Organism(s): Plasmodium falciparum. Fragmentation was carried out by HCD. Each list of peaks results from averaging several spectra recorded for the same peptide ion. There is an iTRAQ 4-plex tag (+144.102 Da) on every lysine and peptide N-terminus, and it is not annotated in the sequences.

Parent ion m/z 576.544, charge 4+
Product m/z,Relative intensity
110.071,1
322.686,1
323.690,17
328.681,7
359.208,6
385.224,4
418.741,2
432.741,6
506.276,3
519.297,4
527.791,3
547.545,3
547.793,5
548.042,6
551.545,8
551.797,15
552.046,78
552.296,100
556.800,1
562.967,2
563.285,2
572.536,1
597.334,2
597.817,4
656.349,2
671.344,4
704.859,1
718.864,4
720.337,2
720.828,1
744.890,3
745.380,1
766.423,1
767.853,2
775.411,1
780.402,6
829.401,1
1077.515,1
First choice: KNDAFFLS[Phospho]NEIHNNK (99%)
Mods: phosphorylation on S8
Elemental formula: C91[13C]9H156N26[15N]3O31P
Monoisotopic mass: 2302.1473 Da
Bond coverage: 7 of 14
Order not fixed by the main ion series: K1-D3, L7-E10, N13-K15
What each peak is: 519.297 (y3); 656.349 (y4); 328.681 (y4++); 385.224 (y5++); 720.337 (y10++); 829.401 (y12++); 323.690 (b3++); 359.208 (b4++); 432.741 (b5++); 506.276 (b6++); 767.853 (b10++); 597.817 (y9-H3PO4++); 671.344 (y10-H3PO4++); 744.890 (y11-H3PO4++); 780.402 (y12-H3PO4++); 597.334 (b8-H3PO4++); 718.864 (b10-H3PO4++); 775.411 (b11-H3PO4++); 552.046 (p-H3PO4++++); 110.071 (H immonium); 552.296 (p-H3PO4++++ iso1); 720.828 (y10++ iso1); 745.380 (y11-H3PO4++ iso1)